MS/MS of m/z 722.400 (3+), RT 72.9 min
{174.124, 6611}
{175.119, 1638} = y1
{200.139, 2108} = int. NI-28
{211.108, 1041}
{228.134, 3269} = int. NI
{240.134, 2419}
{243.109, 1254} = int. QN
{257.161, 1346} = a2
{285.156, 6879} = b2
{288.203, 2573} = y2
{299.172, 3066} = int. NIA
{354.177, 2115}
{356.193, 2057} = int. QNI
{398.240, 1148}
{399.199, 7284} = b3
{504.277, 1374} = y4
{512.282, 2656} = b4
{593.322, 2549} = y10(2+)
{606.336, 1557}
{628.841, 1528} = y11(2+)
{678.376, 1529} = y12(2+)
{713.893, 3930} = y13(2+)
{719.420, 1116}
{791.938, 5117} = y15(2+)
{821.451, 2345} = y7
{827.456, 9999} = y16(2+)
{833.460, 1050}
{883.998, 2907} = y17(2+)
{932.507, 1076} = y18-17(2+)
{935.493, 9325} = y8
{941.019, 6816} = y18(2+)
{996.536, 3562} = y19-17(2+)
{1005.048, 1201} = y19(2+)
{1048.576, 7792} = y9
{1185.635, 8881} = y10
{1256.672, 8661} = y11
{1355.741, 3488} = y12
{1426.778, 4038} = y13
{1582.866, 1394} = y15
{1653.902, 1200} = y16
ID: (+57.02)-VQNIAGVAVAHINGFISELR, tentative

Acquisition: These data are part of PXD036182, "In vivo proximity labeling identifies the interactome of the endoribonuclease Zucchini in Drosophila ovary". Taxonomy: Drosophila melanogaster. Sample conditions: material: ovary; genotype: transgenic Zucchini-TurboID; treatment: bait: Zucchini-TurboID; extract: streptavidin-enriched biotinylated peptides. The protease here was trypsin. Fragment spectra were generated by HCD and measured on Orbitrap Eclipse.